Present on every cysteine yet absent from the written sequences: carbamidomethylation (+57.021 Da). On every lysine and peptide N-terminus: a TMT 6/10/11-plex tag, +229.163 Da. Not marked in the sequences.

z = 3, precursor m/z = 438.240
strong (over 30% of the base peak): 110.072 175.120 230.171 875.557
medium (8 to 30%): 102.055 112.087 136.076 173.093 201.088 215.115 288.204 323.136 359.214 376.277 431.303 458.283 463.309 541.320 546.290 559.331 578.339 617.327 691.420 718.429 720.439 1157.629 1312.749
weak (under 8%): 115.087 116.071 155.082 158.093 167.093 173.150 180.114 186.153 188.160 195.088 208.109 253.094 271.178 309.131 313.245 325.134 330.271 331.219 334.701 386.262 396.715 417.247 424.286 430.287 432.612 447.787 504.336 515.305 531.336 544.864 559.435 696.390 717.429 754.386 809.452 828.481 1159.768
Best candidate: EVTHAEEIR
Est. probability: 99%
Elemental formula: C53[13C]4H94N15[15N]O19
Bonds covered: 8 of 8
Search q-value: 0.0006
From protein: Oxysterol-binding protein-related protein 1 (OSBPL1A, Q9BXW6)
Protein's organism: Homo sapiens
Precursor neutral mass: 1311.698 Da
Order not shown by the fragments: none
Fragment annotation: 175.12: y1, 288.20: y2, 417.25: y3, 546.29: y4, 617.33: y5, 754.39: y6, 359.21: b1, 458.28: b2, 559.33: b3, 696.39: b4, 158.09: y1-NH3, 271.18: y2-NH3, 541.32: b3-H2O, 331.22: a1, 430.29: a2, 531.34: a3, 102.06: E immonium, 110.07: H immonium, 112.09: R-NH3 immonium, 230.17: tag ion

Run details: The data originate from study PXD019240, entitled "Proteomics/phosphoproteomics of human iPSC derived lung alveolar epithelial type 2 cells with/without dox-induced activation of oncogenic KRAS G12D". Organism(s): Homo sapiens. Recorded for this sample: strain: iPSC line with NKX2-1 GFP and SFTPC tdTomato reporters; material: iPSC-derived alveolar epithelial type 2 cells; genotype: doxycycline-inducible KRAS G12D in AAVS1; extract: whole proteome; tmt mix: doxycycline vs vehicle. The proteins had been digested by trypsin. Instrument: Q Exactive HF-X. Fragment m/z values are singly charged equivalents where a charge could be assigned, and as recorded otherwise.